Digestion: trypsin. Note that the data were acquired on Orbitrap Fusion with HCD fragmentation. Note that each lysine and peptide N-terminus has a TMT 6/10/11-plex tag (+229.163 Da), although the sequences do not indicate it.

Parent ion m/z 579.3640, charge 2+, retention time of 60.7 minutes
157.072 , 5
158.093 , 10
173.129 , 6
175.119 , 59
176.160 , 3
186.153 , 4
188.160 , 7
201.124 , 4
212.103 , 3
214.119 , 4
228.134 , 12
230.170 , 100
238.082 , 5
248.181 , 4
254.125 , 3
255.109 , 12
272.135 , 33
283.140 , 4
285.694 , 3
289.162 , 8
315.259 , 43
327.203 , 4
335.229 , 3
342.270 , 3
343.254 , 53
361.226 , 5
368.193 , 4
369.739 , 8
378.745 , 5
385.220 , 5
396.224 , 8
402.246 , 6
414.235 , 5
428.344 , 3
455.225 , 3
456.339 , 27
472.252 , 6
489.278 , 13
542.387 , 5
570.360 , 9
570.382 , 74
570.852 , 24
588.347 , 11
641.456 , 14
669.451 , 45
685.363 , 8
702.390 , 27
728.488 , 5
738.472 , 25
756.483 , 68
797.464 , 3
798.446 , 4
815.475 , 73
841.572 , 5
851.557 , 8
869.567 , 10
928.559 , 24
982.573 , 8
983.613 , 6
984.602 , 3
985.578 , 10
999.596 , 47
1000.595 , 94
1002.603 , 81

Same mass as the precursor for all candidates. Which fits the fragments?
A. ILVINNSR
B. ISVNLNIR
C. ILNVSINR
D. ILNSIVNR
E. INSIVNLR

C, sequence ILNVSINR. b and y ions matched to peaks: 6 for A, 6 for B, 14 for C, 10 for D and 6 for E.

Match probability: 99%
Peak identities: y1 (175.12), y2 (289.16), y3 (402.25), y4 (489.28), y5 (588.35), y6 (702.39), y7 (815.48), b1 (343.25), b2 (456.34), b3 (570.38), b4 (669.45), b5 (756.48), b6 (869.57), b7 (983.61), y1-NH3 (158.09), y2-NH3 (272.14), y3-NH3 (385.22), y4-NH3 (472.25), y6-NH3 (685.36), y7-H2O (797.46), y7-NH3 (798.45), b5-H2O (738.47), b6-H2O (851.56), a1 (315.26), a2 (428.34), a3 (542.39), a4 (641.46), a5 (728.49), a6 (841.57), p-H2O^2 (570.36), p-NH3^2 (570.85), internal-SI-CO (173.13), internal-SI (201.12), internal-NV (214.12), internal-LN (228.13), internal-LNV (327.20), internal-LNVS (414.24), cleaved tag (230.17)